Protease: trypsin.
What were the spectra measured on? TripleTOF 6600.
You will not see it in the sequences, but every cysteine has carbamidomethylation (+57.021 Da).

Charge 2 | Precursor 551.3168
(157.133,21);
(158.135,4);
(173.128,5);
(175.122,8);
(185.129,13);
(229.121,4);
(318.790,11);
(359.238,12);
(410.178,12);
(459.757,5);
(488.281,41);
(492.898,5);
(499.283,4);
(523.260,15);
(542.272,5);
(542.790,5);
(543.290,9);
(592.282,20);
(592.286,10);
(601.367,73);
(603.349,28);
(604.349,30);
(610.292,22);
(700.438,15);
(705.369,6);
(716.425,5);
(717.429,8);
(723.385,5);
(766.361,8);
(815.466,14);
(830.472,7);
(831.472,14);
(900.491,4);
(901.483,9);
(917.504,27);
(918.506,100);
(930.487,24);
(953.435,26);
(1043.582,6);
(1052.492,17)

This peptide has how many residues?
It contains 10 residues.

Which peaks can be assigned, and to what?
175.122 [y1+], 603.349 [y5+], 716.425 [y6+], 830.472 [y7+], 917.504 [y8+], 185.129 [b2+], 499.283 [b5+], 900.491 [y8-NH3+], 157.133 [a2+], 158.135 [a2+ iso1]

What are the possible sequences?
AISNLSDLLR
Confidence in the match: secure

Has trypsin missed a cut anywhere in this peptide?
Zero.

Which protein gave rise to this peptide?
26S proteasome non-ATPase regulatory subunit like (CEY00_Acc06362, A0A2R6RFF3), residues 49 to 58; it is shared, with other genes numbering 3.